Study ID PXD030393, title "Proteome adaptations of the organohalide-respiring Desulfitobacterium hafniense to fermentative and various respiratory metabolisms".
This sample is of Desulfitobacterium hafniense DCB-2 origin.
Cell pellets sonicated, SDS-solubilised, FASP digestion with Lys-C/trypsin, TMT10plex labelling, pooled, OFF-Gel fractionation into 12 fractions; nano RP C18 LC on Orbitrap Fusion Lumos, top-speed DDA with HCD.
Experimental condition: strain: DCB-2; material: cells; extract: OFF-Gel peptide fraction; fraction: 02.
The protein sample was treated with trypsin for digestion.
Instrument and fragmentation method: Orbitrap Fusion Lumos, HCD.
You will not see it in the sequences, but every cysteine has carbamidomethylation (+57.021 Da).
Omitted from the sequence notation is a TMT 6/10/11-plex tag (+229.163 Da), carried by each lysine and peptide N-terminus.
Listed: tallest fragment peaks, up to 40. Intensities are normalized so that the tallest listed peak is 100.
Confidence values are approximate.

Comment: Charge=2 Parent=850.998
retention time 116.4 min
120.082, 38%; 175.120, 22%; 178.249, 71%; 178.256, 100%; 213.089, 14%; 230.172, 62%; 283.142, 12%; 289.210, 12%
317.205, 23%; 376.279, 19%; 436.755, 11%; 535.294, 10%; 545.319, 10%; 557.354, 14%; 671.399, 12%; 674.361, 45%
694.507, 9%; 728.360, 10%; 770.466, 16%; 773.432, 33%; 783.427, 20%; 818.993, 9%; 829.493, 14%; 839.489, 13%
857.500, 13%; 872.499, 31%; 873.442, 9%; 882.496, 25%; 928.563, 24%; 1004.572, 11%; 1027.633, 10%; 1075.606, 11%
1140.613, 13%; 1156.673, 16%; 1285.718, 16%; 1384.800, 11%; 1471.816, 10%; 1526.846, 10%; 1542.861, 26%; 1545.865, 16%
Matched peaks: 175.120 -> y1; 230.172 -> tag ion; 289.210 -> a1; 317.205 -> b1; 545.319 -> b3; 674.361 -> b4; 773.432 -> b5; 829.493 -> y8; 872.499 -> b6; 928.563 -> y9; 1027.633 -> y10; 1140.613 -> b9-18; 1156.673 -> y11; 1285.718 -> y12; 1384.800 -> y13
Candidate peptides:
1. SVEEVVQSAIAIAR	secure, 99%
Mods: only the fixed ones | Chemical formula: C71[13C]4H130N19[15N]O24 | Calculated monoisotopic mass: 1699.9671 Da | Bond coverage: 7 of 13 | Protein match: Homocysteine S-methyltransferase (Dhaf_0839, B8FX16) | Position in protein: 74-87 | Protein's organism: Desulfitobacterium hafniense | Cleavage: one end was not made by the enzyme | Order taken from the database: Q7-A13